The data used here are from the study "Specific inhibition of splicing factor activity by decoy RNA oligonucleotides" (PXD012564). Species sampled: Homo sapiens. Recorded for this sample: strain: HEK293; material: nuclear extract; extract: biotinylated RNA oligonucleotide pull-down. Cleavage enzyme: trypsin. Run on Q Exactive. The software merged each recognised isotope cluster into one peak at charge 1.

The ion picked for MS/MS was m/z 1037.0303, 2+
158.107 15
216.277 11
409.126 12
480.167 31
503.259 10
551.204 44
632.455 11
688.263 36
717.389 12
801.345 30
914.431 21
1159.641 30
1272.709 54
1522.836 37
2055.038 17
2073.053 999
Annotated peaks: 503.259 (y(4)), 717.389 (y(6)), 1159.641 (y(10)), 1272.709 (y(11)), 409.126 (b(3)), 480.167 (b(4)), 551.204 (b(5)), 688.263 (b(6)), 801.345 (b(7)), 914.431 (b(8)), 2073.053 (precursor)
Matches:
* C[Carbamidomethyl]Q[Ammonia-loss]HAAHIISELILTAQER [uncertain, 40%]